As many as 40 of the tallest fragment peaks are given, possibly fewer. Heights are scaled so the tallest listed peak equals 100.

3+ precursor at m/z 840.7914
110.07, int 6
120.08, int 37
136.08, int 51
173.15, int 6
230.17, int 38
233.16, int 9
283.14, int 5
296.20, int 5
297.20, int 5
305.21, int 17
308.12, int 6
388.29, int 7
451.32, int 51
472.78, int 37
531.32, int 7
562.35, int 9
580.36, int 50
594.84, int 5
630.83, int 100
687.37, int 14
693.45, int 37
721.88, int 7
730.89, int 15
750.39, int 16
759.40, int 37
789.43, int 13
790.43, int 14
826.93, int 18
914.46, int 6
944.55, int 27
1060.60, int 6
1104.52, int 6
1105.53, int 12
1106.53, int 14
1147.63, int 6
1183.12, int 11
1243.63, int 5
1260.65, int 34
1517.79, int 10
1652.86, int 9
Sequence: (tmtpro)-SRPIADGGSDISGYFLEK(tmtpro) (high)
Mods: a TMTpro tag on the N-terminus and a TMTpro tag on K18 | Elemental formula: C100[13C]14H180N24[15N]4O35 | Calculated monoisotopic mass: 2519.3517 Da | Precursor error: +0.3 ppm | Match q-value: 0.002 | Protein: Titin (TTN, Q8WZ42) | Position in protein: 28014-28031 | Organism: Homo sapiens | Measured neutral mass: 2519.352 Da
Ions assigned:
m/z 120.08: immonium F
m/z 136.08: immonium Y
m/z 305.21: tag ion
m/z 308.12: SGY internal
m/z 451.32: y1
m/z 472.78: b6++
m/z 531.32: b2-NH3
m/z 562.35: y2-H2O
m/z 580.36: y2
m/z 630.83: b10++
m/z 687.37: b11++
m/z 693.45: y3
m/z 721.88: b12-H2O++
m/z 730.89: b12++
m/z 750.39: b13-H2O++
m/z 759.40: b13++
m/z 914.46: b15++
m/z 944.55: b6
m/z 1060.60: y6
m/z 1147.63: y7
m/z 1243.63: b10-NH3
m/z 1260.65: b10
m/z 1517.79: b13

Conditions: The material is from Homo sapiens. The proteins were cleaved with trypsin. Instrument: Orbitrap Exploris 480, HCD.